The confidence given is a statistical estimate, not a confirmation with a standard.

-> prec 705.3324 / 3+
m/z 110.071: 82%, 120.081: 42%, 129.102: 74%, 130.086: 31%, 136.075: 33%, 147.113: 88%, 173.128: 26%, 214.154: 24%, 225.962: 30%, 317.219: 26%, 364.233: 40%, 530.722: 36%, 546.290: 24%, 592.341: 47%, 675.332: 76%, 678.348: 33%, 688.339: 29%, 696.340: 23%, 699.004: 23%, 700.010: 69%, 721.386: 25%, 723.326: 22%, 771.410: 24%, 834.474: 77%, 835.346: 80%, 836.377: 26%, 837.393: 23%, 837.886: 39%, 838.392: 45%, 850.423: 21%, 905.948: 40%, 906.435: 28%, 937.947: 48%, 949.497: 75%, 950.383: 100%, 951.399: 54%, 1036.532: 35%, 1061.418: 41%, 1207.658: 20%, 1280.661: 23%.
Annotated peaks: y8 950.383, y1 147.113, imm(H) 110.071, b7 834.474, y6 675.332, b8 949.497, y1-H2O 129.102, b5 592.341, y9-NH3 1061.418, b3 364.233, y9-H2O²⁺ 530.722, b9 1036.532, y1-NH3 130.086, y3 317.219, y5 546.290
Best hit: LLHLDLEDSQDC(+57.02)ENDAVK (firm, 99%)
PTMs: carbamidomethylation on C12
Precursor mass error: +5.7 ppm
Matched intensity: 50%
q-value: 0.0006
Protein: Putative complement C1s subcomponent-like (LOC118314842, A0A2U9AXU9)
Position in protein: 54-71
Organism: Scophthalmus maximus
Observed mass: 2112.975 Da
Stretches of unproven order: L1-H3, L4-D5, L6-E7, D11-C12, N14-D15, A16-V17

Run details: The material is from Scophthalmus maximus. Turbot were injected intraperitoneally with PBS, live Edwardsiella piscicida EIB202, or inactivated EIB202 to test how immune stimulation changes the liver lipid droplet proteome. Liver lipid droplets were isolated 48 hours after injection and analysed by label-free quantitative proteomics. Conditions of this sample: material: liver lipid droplets; time: 48 hours post-injection; treatment: PBS injection (control). Cleavage enzyme: trypsin. These are HCD spectra acquired on Q Exactive HF.